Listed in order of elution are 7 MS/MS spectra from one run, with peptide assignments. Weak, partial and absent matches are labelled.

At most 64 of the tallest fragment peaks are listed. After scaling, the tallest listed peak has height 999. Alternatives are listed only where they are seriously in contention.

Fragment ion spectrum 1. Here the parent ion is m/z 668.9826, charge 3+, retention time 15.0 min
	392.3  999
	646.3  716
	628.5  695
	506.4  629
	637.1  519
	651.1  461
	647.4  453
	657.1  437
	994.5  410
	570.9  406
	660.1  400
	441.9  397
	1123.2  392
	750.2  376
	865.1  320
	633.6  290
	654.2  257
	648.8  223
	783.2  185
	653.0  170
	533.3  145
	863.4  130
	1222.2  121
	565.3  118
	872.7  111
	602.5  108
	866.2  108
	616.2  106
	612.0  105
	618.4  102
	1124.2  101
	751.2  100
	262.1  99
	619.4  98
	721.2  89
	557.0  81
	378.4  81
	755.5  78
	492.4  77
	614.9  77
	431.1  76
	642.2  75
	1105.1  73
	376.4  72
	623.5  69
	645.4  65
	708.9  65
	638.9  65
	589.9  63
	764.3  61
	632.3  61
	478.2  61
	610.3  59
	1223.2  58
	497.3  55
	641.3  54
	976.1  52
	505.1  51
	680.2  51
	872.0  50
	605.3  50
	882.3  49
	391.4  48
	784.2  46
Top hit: (+229.16)-DSTIHVEEN(+0.98)GQSSESR (confidence 99%)
Mods: a TMT 6/10/11-plex tag on the N-terminus and deamidation on N9 | Monoisotopic mass: 2003.9235 Da | Mass error: +1.2 ppm | Bond coverage: 11 of 15 | Protein's organism: Homo sapiens | Stretches of unproven order: D1-T3, S13-E14, S15-R16
Peak assignments: 262.1 [y2]; 392.3 [b5^2+]; 441.9 [b6^2+]; 478.2 [y4]; 505.1 [a3]; 506.4 [b7^2+]; 533.3 [b3]; 565.3 [y5]; 570.9 [b8^2+]; 612.0 [y11^2+]; 628.5 [b9^2+]; 646.3 [b4]; 657.1 [b10^2+]; 680.2 [y12^2+]; 721.2 [b11^2+]; 750.2 [y7]; 751.2 [y7 13C]; 764.3 [b12^2+]; 783.2 [b5]; 784.2 [b5 13C]; 863.4 [b14-H2O^2+]; 865.1 [y8]; 866.2 [y8 13C]; 872.7 [b14^2+]; 882.3 [b6]; 994.5 [y9]; 1123.2 [y10]; 1124.2 [y10 13C]; 1222.2 [y11]; 1223.2 [y11 13C]

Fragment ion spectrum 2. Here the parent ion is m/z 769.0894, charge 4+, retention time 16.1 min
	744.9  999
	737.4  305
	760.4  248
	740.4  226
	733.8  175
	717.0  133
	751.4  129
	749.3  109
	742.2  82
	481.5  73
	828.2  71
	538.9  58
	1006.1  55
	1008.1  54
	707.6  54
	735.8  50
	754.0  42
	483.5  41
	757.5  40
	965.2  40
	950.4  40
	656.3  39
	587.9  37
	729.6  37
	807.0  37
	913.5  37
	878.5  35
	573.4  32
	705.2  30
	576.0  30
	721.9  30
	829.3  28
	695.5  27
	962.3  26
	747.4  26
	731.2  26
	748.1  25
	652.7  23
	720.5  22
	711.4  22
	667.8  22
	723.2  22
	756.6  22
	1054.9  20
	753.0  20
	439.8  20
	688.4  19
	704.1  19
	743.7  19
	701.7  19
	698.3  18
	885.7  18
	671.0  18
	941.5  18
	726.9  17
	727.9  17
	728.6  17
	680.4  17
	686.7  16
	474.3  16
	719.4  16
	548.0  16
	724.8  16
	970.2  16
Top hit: (+229.16)-LHRIET(+79.97)DEEESC(+57.02)DNAHGDANQPAR (confidence 95%)
Mods: a TMT 6/10/11-plex tag on the N-terminus, phosphorylation on T6 and carbamidomethylation on C12 | Monoisotopic mass: 3072.3196 Da | Mass error: +2.9 ppm | Bond coverage: 7 of 23 | Protein's organism: Homo sapiens | Stretches of unproven order: L1-I4, E5-D7, E10-D13, N14-A15, G17-D18, A19-R24
Peak assignments: 538.9 [b7-H3PO4^2+]; 656.3 [y6]; 667.8 [b9-H3PO4^2+]; 717.0 [b9^2+]; 744.9 [p-H3PO4^4+]; 749.3 [b4]; 828.2 [y8]; 829.3 [y8 13C]; 913.5 [b13-H3PO4^2+]; 950.4 [y17^2+]; 962.3 [b13^2+]; 965.2 [y9]; 1006.1 [b15-H3PO4^2+]; 1054.9 [b15^2+]

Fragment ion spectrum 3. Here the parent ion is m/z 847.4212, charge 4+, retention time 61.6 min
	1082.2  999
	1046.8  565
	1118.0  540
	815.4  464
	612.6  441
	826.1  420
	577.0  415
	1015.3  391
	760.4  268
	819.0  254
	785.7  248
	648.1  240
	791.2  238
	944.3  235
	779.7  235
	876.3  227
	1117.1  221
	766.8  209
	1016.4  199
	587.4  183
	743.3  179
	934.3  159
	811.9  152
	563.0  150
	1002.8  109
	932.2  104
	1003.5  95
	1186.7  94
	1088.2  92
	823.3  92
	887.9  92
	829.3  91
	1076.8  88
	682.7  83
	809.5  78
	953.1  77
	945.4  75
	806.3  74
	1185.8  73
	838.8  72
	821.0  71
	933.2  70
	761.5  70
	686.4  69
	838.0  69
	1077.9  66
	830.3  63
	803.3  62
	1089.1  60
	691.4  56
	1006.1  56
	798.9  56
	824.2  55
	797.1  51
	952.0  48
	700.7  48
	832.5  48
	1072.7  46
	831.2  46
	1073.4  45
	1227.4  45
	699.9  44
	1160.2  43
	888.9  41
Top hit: (+229.16)-ELDVEEAHAASTEEK(+229.16)EAGVGN(+0.98)GTC(+57.02)APVR isolated at M+1 (confidence 90%)
Mods: a TMT 6/10/11-plex tag on the N-terminus, a TMT 6/10/11-plex tag on K15, deamidation on N21 and carbamidomethylation on C24 | Monoisotopic mass: 3384.6509 Da | Bond coverage: 11 of 27 | Protein's organism: Homo sapiens | Stretches of unproven order: E1-D3, E6-A7, S11-E13, K15-V19, G20-N21, G22-R28
Peak assignments: 577.0 [b8^2+]; 587.4 [b3]; 612.6 [b9^2+]; 648.1 [b10^2+]; 686.4 [b4]; 743.3 [b16^3+ or y7-NH3]; 760.4 [y7]; 761.5 [y7 13C]; 791.2 [y21^3+]; 815.4 [b5]; 819.0 [b19^3+]; 823.3 [y14^2+]; 876.3 [b21^3+]; 887.9 [y15^2+]; 932.2 [y9]; 933.2 [y9 13C]; 1015.3 [b7]; 1016.4 [b7 13C]; 1046.8 [y18^2+]; 1082.2 [y19^2+]; 1118.0 [y20^2+]

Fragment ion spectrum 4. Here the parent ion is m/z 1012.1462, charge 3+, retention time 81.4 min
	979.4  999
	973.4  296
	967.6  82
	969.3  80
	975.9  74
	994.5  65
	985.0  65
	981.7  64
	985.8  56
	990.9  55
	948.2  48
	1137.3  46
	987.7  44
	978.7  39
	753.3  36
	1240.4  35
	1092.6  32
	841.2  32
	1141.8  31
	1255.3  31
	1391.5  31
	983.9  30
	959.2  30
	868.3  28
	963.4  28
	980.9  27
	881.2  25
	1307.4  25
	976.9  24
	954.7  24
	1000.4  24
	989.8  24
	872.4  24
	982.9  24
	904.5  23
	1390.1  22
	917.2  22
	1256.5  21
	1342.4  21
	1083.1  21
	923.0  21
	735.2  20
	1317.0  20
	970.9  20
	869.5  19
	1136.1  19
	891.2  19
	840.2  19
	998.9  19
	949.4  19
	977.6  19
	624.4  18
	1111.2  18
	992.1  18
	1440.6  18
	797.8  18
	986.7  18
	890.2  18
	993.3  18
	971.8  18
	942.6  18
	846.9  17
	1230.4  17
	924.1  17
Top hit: (+229.16)-ASS(+79.97)K(+229.16)GGGGYTC(+57.02)QSGSGWDEFTK(+229.16) (confidence 40%); alternatively (+229.16)-AS(+79.97)SK(+229.16)GGGGYTC(+57.02)QSGSGWDEFTK(+229.16) (confidence 35%); alternatively (+229.16)-ASSK(+229.16)GGGGYT(+79.97)C(+57.02)QSGSGWDEFTK(+229.16) (confidence 15%)
Localization is not certain.
Protein's organism: Homo sapiens
Peak assignments, taking the likeliest candidate: 753.3 [y4]; 841.2 [b13-H3PO4^2+]; 868.3 [y5]; 869.5 [y5 13C]; 967.6 [y15-H2O^2+]; 969.3 [b5]; 979.4 [p-H3PO4^3+]; 990.9 [b16^2+]; 1092.6 [b18-H3PO4^2+]; 1240.4 [y19^2+]; 1255.3 [y9]; 1256.5 [y9 13C]; 1342.4 [y10]

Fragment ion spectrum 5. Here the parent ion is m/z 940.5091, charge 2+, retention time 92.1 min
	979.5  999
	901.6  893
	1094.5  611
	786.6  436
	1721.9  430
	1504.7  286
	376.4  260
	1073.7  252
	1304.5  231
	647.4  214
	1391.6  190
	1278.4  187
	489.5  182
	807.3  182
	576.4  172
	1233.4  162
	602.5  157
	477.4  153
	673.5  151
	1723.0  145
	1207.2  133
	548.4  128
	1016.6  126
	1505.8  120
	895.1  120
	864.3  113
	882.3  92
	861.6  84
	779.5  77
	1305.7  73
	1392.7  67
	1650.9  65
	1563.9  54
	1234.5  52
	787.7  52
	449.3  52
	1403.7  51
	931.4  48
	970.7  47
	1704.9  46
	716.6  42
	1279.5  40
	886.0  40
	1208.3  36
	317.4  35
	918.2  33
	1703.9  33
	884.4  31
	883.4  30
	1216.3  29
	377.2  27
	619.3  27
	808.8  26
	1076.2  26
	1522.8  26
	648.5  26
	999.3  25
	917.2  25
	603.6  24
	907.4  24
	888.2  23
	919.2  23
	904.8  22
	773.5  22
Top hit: (+229.16)-SC(+57.02)VAC(+57.02)GN(+0.98)DIALIK(+229.16) (confidence 99%)
Mods: a TMT 6/10/11-plex tag on the N-terminus, carbamidomethylation on C2, carbamidomethylation on C5, deamidation on N7 and a TMT 6/10/11-plex tag on K13 | Monoisotopic mass: 1878.9949 Da | Mass error: +4.6 ppm | Bond coverage: 12 of 12 | Stretches of unproven order: none
Peak assignments: 317.4 [b1]; 376.4 [y1]; 377.2 [y1 13C]; 449.3 [a2]; 477.4 [b2]; 489.5 [y2]; 548.4 [a3]; 576.4 [b3]; 602.5 [y3]; 603.6 [y3 13C]; 619.3 [a4]; 647.4 [b4]; 648.5 [b4 13C]; 673.5 [y4]; 773.5 [y12-H2O^2+]; 779.5 [a5]; 786.6 [y5]; 787.7 [y5 13C]; 807.3 [b5]; 864.3 [b6]; 901.6 [y6]; 979.5 [b7]; 1016.6 [y7]; 1073.7 [y8]; 1094.5 [b8]; 1233.4 [y9]; 1234.5 [y9 13C]; 1278.4 [b10]; 1279.5 [b10 13C]; 1304.5 [y10]; 1305.7 [y10 13C]; 1391.6 [b11]; 1392.7 [b11 13C]; 1403.7 [y11]; 1504.7 [b12]; 1505.8 [b12 13C]; 1563.9 [y12]

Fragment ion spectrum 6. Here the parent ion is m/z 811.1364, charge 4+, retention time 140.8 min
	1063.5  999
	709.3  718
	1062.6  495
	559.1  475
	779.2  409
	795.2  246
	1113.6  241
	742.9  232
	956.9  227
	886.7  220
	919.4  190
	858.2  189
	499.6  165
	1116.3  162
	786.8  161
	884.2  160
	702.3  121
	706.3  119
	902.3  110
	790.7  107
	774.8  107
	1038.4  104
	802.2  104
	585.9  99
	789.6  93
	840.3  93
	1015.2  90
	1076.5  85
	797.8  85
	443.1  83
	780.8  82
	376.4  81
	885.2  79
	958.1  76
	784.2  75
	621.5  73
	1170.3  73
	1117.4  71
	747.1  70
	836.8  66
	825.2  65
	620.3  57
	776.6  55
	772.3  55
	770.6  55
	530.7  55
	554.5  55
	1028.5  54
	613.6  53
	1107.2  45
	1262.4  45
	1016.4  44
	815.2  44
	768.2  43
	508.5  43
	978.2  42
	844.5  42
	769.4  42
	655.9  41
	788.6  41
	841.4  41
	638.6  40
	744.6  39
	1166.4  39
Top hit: (+229.16)-ELDDISLTPDPEPTHEDPNYLMANER isolated at M+1 (confidence 65%)
Peak assignments: 559.1 [a3]; 702.3 [b4]; 709.3 [y18^3+]; 742.9 [y19^3+]; 795.2 [y13^2+]; 815.2 [b5]; 884.2 [b6-H2O]; 885.2 [b6-H2O 13C]; 902.3 [b6]; 956.9 [y16^2+]; 1062.6 [y18^2+]; 1113.6 [y19^2+]; 1116.3 [b8 or b18^2+]

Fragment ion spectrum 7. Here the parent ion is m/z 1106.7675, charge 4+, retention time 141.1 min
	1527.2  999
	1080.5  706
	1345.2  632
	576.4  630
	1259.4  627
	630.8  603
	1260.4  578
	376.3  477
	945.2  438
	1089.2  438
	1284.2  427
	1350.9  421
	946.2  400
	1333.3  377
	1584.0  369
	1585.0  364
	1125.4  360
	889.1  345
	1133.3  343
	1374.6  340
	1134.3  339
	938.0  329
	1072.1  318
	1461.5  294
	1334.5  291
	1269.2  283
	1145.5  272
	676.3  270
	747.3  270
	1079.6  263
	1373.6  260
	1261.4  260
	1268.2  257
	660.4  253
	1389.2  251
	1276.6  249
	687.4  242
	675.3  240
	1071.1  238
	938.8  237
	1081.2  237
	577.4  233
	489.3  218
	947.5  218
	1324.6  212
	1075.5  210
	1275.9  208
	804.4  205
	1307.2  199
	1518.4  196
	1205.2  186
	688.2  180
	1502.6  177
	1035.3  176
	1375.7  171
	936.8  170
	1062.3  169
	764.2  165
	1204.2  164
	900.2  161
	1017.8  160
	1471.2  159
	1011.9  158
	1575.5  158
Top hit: (+229.16)-M(+15.99)AVESPSDSAEN(+0.98)GQQIMDEPMGEEEINPQTEEVSIK(+229.16) (confidence 20%); alternatively (+229.16)-M(+15.99)AVESPSDSAENGQQIMDEPMGEEEIN(+0.98)PQTEEVSIK(+229.16) (confidence 15%); alternatively (+229.16)-MAVESP(+15.99)SDSAENGQQIMDEPMGEEEIN(+0.98)PQTEEVSIK(+229.16) (confidence 15%); alternatively (+229.16)-M(+15.99)AVESPSDSAENGQQIMDEPMGEEEINPQ(+0.98)TEEVSIK(+229.16) (confidence 15%)
Localization is not certain.
Peak assignments, taking the likeliest candidate: 376.3 [y1]; 489.3 [y2]; 576.4 [y3]; 577.4 [y3 13C]; 675.3 [y4]; 676.3 [b4]; 687.4 [y10^2+]; 804.4 [y5]; 947.5 [b7]; 1062.3 [b8]; 1133.3 [b19^2+]; 1275.9 [b22^2+]; 1324.6 [y21^2+]; 1373.6 [y10]

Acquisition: This one is from Homo sapiens. Recorded for this sample: run type: fraction series; material: hiPSC-derived pancreatic endocrine cells and adult pancreatic islets (mixed in TMT pool); extract: basic pH reversed-phase peptide fraction. enzyme=trypsin. How were the spectra acquired? On Orbitrap Fusion, using CID. Fragment masses are of low resolution, good to about 0.5 m/z.